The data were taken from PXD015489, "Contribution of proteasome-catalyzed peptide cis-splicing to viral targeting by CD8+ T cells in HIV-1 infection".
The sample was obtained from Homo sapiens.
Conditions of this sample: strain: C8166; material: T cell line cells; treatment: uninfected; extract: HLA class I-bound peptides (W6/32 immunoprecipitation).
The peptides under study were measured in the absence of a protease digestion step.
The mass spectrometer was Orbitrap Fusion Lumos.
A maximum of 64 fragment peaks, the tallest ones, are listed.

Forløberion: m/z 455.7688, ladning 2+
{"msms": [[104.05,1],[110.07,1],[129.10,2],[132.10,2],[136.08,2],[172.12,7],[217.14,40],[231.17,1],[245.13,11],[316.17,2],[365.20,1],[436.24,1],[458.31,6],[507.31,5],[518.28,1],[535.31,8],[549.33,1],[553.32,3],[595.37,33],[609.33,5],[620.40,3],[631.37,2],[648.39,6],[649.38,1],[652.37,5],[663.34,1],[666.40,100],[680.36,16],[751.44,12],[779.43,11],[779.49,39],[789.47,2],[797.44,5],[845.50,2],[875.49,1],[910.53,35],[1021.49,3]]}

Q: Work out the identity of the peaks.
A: {"y1": 132.10, "y2": 231.17, "y4": 458.31, "y5": 595.37, "y6": 666.40, "y7": 779.49, "b2": 245.13, "b3": 316.17, "b5": 609.33, "b6": 680.36, "b7": 779.43, "y6-17": 649.38, "b6-17": 663.34, "a2": 217.14, "a6": 652.37, "a7": 751.44, "prec": 910.53, "int AHR": 365.20, "int AHRA": 436.24, "immonium M": 104.05, "immonium H": 110.07}

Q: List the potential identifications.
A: {"MLAHRAVL": "99%"}

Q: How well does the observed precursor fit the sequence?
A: Calculated m/z 455.7682 implies an error of +1.3 ppm.

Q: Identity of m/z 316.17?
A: The annotation at m/z 316.17 is b3, which stands for the first 3 residues (MLA), charge 1+.